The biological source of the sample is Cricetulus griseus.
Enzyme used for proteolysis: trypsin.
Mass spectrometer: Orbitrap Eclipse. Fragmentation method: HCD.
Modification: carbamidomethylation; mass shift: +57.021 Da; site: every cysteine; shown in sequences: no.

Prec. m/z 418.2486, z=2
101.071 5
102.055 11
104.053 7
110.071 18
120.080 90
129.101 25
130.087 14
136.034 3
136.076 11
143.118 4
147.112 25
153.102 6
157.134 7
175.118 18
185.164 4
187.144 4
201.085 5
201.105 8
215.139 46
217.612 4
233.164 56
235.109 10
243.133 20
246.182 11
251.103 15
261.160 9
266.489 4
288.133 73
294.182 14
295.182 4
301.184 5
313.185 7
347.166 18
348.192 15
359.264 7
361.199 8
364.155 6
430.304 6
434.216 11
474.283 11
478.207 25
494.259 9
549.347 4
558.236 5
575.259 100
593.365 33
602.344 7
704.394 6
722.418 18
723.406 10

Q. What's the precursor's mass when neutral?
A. With 1.00728 as the proton mass, (m/z − 1.00728) × 2 = 834.483 Da.

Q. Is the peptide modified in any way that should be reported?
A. No, nothing to report.

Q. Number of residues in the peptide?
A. Peptide length = 7 residues.

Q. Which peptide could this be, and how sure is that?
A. LEYALVK (near certain)

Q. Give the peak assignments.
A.
* 147.112 = y1
* 246.182 = y2
* 359.264 = y3
* 430.304 = y4
* 593.365 = y5
* 722.418 = y6
* 243.133 = b2
* 129.101 = y1-H2O
* 130.087 = y1-NH3
* 704.394 = y6-H2O
* 215.139 = a2
* 348.192 = internal-YAL
* 102.055 = Imm-E
* 136.076 = Imm-Y

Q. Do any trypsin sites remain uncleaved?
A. No site was missed.